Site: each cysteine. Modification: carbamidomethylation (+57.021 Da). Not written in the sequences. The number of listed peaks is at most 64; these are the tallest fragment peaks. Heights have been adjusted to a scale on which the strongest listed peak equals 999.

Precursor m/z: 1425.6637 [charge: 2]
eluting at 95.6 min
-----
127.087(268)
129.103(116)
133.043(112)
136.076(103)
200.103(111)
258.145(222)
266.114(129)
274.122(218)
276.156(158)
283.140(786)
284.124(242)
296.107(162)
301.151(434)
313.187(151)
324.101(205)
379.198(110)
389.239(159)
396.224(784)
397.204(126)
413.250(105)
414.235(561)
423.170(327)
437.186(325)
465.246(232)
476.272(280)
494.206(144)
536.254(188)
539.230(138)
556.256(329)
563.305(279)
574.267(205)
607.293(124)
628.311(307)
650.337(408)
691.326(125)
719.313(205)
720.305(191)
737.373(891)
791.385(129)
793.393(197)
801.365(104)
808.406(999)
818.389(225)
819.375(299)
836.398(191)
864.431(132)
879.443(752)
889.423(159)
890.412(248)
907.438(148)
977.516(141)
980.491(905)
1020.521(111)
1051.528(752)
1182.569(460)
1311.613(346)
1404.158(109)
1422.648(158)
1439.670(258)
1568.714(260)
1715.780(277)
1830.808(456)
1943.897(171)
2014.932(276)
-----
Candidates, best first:
#1 [+43.0058]-EKLCYVALDFEQEMATAASSSSLEK (70%)
#2 EK[+43.0058]LCYVALDFEQEMATAASSSSLEK (30%)
Matched peaks under the best match: 276.156 = y(2) | 389.239 = y(3) | 476.272 = y(4) | 563.305 = y(5) | 650.337 = y(6) | 737.373 = y(7) | 808.406 = y(8) | 879.443 = y(9) | 980.491 = y(10) | 1051.528 = y(11) | 1182.569 = y(12) | 1311.613 = y(13) | 1439.670 = y(14) | 1568.714 = y(15) | 1715.780 = y(16) | 1830.808 = y(17) | 1943.897 = y(18) | 2014.932 = y(19) | 301.151 = b(2) | 414.235 = b(3) | 574.267 = b(4) | 836.398 = b(6) | 907.438 = b(7) | 1020.521 = b(8) | 129.103 = y(1)-H2O | 258.145 = y(2)-H2O | 791.385 = y(8)-NH3 | 1422.648 = y(14)-NH3 | 283.140 = b(2)-H2O | 284.124 = b(2)-NH3 | 396.224 = b(3)-H2O | 556.256 = b(4)-H2O | 719.313 = b(5)-H2O | 720.305 = b(5)-NH3 | 818.389 = b(6)-H2O | 819.375 = b(6)-NH3 | 889.423 = b(7)-H2O | 890.412 = b(7)-NH3 | 274.122 = int. LC | 296.107 = int. CY-CO | 324.101 = int. CY | 423.170 = int. CYV | 437.186 = int. LCY | 494.206 = int. CYVA | 536.254 = int. LCYV | 133.043 = C(cam) immonium | 136.076 = Y immonium

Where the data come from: Species of origin: Homo sapiens. The enzyme used for digestion was trypsin. Fragmentation used: HCD.